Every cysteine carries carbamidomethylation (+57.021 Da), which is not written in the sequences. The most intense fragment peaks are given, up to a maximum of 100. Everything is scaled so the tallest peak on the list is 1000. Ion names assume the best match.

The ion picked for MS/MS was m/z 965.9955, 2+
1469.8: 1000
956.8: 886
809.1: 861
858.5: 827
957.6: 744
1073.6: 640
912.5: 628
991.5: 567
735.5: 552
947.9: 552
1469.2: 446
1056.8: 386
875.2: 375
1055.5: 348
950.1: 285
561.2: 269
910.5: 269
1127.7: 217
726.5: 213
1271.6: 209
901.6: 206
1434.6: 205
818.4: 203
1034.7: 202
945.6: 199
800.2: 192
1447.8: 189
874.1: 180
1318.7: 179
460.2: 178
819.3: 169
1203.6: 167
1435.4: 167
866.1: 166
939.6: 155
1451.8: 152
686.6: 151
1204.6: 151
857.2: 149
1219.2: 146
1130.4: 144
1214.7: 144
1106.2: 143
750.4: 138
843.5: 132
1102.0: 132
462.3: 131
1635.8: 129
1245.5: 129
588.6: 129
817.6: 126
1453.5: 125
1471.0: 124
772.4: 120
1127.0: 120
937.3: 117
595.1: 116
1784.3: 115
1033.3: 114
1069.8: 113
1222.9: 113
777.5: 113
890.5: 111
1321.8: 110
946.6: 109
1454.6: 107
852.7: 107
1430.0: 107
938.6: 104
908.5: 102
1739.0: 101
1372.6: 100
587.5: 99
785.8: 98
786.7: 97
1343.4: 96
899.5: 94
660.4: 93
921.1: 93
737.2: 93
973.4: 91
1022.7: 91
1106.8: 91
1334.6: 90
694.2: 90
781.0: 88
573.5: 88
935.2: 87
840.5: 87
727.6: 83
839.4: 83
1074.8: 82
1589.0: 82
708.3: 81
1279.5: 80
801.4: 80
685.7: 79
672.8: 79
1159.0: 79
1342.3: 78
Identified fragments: y15 (1469.8); precursor-H2O++ (956.8); y16++ (809.1); y8 (858.5); b12 (1073.6); y15++ (735.5); y10 (1056.8); b10 (875.2); b12-H2O (1055.5); y11 (1127.7); y13 (1271.6); y4 (460.2); y9-H2O (939.6); y15-H2O (1451.8); y6 (686.6); b13 (1130.4); y12 (1214.7); b5 (462.3); b14 (1245.5); y14 (1372.6); b7 (660.4); y5 (573.5); y8-H2O (840.5)
Top candidate: GAGEFPTGSAVVGDIIDVAR
How sure: confident, 99%
PTMs: none
Formula: C84H135N23O29
Calculated monoisotopic mass: 1929.9796 Da
Error: -1.6 ppm
Bonds covered: 12 of 19
From protein: Homoserine dehydrogenase (hom, A0A136WF35)
Protein positions: 301-320
Species: Anaerotignum neopropionicum
Observed mass: 1929.976 Da

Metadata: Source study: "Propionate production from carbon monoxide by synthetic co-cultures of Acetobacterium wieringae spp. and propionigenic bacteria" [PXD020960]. Species listed for the study: Acetobacterium wieringae and Anaerotignum neopropionicum DSM 3847. The peptides come from proteins digested with trypsin. The peptide ions were fragmented by CID; the mass spectrometer was LTQ Orbitrap. Expect fragment mass errors of up to 0.5 m/z.